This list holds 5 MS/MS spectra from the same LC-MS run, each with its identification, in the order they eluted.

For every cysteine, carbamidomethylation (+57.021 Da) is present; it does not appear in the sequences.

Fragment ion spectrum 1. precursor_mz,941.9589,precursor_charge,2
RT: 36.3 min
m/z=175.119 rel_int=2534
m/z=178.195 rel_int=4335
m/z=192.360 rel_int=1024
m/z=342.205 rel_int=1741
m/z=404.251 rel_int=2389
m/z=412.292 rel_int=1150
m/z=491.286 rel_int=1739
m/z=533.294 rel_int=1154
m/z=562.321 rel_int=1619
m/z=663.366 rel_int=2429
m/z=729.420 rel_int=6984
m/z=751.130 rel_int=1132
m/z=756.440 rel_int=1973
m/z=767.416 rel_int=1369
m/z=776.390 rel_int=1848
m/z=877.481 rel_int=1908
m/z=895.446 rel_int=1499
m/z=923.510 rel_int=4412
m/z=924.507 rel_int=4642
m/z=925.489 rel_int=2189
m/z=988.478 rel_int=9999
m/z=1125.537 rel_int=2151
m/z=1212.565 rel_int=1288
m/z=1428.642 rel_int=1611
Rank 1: VLELSESHPDSGEQTVR [fairly confident, 90%]
Explained peaks: 175.119 y1 | 776.390 y7 | 988.478 y9 | 1125.537 y10 | 1212.565 y11 | 1428.642 y13 | 342.205 b3 | 895.446 b8

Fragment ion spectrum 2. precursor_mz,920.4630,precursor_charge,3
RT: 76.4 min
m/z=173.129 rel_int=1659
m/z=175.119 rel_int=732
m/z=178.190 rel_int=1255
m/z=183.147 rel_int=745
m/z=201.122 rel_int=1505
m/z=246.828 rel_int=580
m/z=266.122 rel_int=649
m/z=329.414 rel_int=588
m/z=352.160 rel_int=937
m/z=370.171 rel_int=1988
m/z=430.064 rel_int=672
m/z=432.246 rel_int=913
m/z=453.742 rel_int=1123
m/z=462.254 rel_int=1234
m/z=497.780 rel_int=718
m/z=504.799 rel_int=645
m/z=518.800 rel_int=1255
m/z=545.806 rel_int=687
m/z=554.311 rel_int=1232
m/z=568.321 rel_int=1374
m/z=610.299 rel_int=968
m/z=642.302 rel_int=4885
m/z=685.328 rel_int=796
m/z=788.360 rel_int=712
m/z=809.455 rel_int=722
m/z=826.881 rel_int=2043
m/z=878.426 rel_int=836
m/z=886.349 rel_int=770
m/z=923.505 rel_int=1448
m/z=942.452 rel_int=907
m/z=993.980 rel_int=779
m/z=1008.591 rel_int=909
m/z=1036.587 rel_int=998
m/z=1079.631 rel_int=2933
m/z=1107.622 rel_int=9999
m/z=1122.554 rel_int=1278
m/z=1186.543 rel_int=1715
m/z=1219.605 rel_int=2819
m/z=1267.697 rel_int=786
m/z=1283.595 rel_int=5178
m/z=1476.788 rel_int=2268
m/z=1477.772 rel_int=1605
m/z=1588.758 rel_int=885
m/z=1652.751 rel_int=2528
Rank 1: RKPADLQNLAPGTNPPFM(+15.99)TFDGEVK [fairly confident, 90%]
Explained peaks: 432.246 y4 | 1186.543 y10 | 1283.595 y11 | 642.302 y11++ | 1652.751 y15 | 826.881 y15++ | 568.321 b5 | 809.455 b7 | 923.505 b8 | 462.254 b8++ | 1036.587 b9 | 518.800 b9++ | 1107.622 b10 | 554.311 b10++ | 1476.788 b14 | 878.426 y8-CH4SO | 610.299 y11-CH4SO++ | 1588.758 y15-CH4SO | 453.742 b8-NH3++ | 545.806 b10-NH3++ | 1008.591 a9 | 1079.631 a10 | 370.171 internal PGTN

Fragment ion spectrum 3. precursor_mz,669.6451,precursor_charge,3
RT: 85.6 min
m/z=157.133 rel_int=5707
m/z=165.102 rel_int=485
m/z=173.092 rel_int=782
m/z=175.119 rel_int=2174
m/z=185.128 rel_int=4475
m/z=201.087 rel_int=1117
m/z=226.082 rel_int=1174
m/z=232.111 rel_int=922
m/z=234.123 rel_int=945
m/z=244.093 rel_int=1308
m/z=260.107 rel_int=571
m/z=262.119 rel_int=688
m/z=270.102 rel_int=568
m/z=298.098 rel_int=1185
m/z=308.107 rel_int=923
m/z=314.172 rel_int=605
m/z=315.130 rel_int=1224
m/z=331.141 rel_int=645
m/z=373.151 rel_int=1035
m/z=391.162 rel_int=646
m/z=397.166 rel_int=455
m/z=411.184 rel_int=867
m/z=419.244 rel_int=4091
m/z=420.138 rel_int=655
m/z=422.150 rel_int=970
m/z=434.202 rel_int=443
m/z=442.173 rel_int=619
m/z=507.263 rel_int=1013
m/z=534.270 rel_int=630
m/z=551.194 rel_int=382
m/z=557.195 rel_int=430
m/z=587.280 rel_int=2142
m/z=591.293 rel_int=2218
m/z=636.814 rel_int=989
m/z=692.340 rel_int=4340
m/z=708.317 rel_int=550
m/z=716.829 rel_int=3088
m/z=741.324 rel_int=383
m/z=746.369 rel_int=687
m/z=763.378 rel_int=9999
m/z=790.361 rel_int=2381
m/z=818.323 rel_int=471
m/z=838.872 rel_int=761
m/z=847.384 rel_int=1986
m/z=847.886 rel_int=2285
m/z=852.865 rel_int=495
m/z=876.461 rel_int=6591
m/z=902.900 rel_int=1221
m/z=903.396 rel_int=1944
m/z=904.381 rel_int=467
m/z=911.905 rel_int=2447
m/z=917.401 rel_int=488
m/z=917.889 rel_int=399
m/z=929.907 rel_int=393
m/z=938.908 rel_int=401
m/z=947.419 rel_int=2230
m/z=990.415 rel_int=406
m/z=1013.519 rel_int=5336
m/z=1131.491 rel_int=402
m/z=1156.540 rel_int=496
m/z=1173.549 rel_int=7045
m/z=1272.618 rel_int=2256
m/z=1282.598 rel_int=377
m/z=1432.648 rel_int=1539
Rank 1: LAENFCVCHLATGDMLR [confident, 99%]
Explained peaks: 175.119 y1 | 419.244 y3 | 534.270 y4 | 591.293 y5 | 692.340 y6 | 763.378 y7 | 876.461 y8 | 1013.519 y9 | 507.263 y9++ | 1173.549 y10 | 587.280 y10++ | 1272.618 y11 | 636.814 y11++ | 1432.648 y12 | 716.829 y12++ | 790.361 y13++ | 847.384 y14++ | 911.905 y15++ | 947.419 y16++ | 185.128 b2 | 314.172 b3 | 708.317 y12-NH3++ | 838.872 y14-NH3++ | 902.900 y15-H2O++ | 903.396 y15-NH3++ | 938.908 y16-NH3++ | 411.184 b4-NH3 | 157.133 a2 | 173.092 internal AT | 201.087 internal AE | 226.082 internal EN-H2O | 232.111 internal CV-CO | 234.123 internal NF-CO | 244.093 internal EN | 260.107 internal CV | 262.119 internal NF | 270.102 internal CH-CO | 298.098 internal CH | 308.107 internal FC | 315.130 internal AEN | 373.151 internal ENF-H2O | 391.162 internal ENF | 397.166 internal VCH | 420.138 internal CVC | 422.150 internal NFC | 551.194 internal ENFC | 557.195 internal CVCH | 847.886 y14++ isotope

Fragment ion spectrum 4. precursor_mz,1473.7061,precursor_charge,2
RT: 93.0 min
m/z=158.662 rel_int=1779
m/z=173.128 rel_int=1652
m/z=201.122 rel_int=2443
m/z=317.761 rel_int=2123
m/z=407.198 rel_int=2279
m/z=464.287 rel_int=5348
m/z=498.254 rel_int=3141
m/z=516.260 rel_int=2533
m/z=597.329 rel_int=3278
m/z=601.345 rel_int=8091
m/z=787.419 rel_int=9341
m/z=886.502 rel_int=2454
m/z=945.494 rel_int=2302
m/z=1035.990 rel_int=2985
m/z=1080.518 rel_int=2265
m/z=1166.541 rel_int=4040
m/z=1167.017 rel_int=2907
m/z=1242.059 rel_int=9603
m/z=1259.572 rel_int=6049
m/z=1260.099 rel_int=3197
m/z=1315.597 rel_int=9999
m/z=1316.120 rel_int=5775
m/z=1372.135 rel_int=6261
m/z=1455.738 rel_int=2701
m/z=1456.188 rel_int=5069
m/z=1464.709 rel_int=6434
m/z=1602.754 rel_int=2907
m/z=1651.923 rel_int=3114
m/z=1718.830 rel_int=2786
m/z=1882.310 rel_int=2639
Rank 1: SLVESVSSSPNKESNEEEQVWHFLGK [fairly confident, 90%]
Explained peaks: 464.287 y4 | 601.345 y5 | 787.419 y6 | 886.502 y7 | 1602.754 y13 | 1035.990 y17++ | 1166.541 y20++ | 1259.572 y22++ | 201.122 b2 | 516.260 b5 | 1080.518 b20++ | 1242.059 b22++ | 1315.597 b23++ | 1372.135 b24++ | 498.254 b5-H2O | 597.329 b6-H2O | 173.128 a2 | 1464.709 prec-H2O++

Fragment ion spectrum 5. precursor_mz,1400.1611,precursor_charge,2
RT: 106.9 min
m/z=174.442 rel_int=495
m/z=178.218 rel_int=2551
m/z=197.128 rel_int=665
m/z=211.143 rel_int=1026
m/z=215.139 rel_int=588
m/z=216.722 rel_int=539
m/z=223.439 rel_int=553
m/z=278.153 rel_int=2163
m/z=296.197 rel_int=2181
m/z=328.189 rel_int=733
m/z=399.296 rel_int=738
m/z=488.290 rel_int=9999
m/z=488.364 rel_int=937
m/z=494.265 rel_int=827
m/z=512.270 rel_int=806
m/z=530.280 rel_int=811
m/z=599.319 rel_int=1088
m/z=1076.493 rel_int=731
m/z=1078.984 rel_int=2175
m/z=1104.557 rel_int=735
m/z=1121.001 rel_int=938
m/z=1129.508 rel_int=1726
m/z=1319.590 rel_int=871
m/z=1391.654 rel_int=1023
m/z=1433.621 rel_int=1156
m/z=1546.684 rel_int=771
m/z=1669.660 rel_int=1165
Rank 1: LTVIDTPGFGDHINNENCWQPIMK [fairly confident, 90%]
Explained peaks: 278.153 y2 | 488.290 y4 | 1076.493 y8 | 1319.590 y10 | 1433.621 y11 | 1078.984 y18++ | 1129.508 y19++ | 215.139 b2 | 599.319 y5-NH3 | 1121.001 y19-NH3++ | 197.128 b2-H2O | 296.197 b3-H2O | 1391.654 prec-NH3++ | 211.143 internal PI | 328.189 internal VID

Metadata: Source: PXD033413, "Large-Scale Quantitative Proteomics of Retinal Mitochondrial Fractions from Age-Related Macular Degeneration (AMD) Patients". Sample: Homo sapiens. Sample conditions: material: retinal pigment epithelium, organelle-enriched fraction; clinical group: no AMD (Minnesota Grading System stage 1). Digestion was done with trypsin. Analysis was carried out on Orbitrap Fusion Lumos.